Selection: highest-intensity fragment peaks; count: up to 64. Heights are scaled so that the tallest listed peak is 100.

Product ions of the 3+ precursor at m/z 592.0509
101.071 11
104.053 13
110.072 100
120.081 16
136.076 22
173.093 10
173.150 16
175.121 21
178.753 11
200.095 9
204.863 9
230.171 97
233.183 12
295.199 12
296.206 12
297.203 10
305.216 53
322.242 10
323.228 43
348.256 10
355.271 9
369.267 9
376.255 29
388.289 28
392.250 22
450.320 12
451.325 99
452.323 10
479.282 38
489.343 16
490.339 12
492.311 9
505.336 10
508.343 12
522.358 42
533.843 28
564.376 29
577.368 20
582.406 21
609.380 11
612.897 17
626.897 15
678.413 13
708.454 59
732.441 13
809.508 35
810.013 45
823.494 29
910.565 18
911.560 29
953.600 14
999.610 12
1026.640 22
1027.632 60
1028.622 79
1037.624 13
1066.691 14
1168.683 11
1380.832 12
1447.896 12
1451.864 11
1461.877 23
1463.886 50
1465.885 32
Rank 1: [TMTpro]-K[TMTpro]TLDSVAK[TMTpro] (confidence 0.99)
Modifications: a TMTpro tag on the N-terminus, a TMTpro tag on K1 and a TMTpro tag on K8
Theoretical neutral mass: 1773.1182 Da
Share of listed intensity explained: 24%
Backbone bonds with an ion: 6 of 7
Protein: Prelamin-A/C (Lmna, P48678)
Residues: 90-97
Protein's organism: Mus musculus
Neutral mass: 1773.131 Da
Explained peaks:
451.325  y1
522.358  y2
708.454  y4
823.494  y5
1037.624  y7
369.267  b1 2+
1066.691  b4
533.843  b4 2+
577.368  b5 2+
626.897  b6 2+
505.336  y2-NH3
305.216  intact tag

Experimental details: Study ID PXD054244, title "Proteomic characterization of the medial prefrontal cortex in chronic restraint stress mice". organism=Mus musculus. Sample details: material: medial prefrontal cortex. Enzymatic digestion was performed using trypsin. Instrument | Orbitrap Fusion Lumos.